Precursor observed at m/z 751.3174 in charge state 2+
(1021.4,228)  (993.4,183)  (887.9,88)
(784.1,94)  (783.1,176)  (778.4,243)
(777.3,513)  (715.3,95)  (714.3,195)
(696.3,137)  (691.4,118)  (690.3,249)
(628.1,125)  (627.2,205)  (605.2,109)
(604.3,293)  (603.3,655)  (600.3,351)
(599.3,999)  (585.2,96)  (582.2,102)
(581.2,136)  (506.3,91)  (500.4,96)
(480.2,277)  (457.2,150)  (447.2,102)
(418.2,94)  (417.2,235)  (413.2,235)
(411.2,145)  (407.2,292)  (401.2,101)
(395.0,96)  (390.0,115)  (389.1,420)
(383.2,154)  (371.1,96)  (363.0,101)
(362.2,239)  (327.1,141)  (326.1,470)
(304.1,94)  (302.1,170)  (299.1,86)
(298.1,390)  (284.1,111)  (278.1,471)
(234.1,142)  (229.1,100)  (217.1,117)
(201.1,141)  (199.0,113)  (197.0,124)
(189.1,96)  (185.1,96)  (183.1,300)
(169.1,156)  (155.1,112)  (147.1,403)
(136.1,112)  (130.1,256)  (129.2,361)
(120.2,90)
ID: [Ammonia-loss]-QADLS[Phospho]FSSPVEMK [80%] / [Ammonia-loss]-QADLSFS[Phospho]SPVEMK [15%] / [Ammonia-loss]-QADLSFSS[Phospho]PVEMK [5%]
Source protein: Heterogeneous nuclear ribonucleoproteins C1/C2 (Hnrnpc, Q9Z204); Neutral mass: 1500.620 Da
Interpreted peaks (best match):
  120.2 immonium F
  129.2 y1-H2O
  147.1 y1
  155.1 a2
  183.1 b2
  278.1 y2
  298.1 b3
  383.2 a4
  389.1 y7++ or y3-H2O
  407.2 y3
  411.2 b4
  480.2 b5-H3PO4
  506.3 y4
  603.3 y5
  604.3 y5 isotope
  627.2 b6-H3PO4
  690.3 y6
  691.4 y6 isotope
  714.3 b7-H3PO4
  715.3 b7-H3PO4 isotope
  777.3 y7
  778.4 y7 isotope
  993.4 y9-H3PO4

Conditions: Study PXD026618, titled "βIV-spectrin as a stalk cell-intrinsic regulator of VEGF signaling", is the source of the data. Species of origin: Mus musculus. Sample conditions: material: endothelial cells; extract: phosphopeptide enrichment, TiO2. Instrument | Orbitrap Fusion Lumos. Fragment tolerance: 0.5 m/z.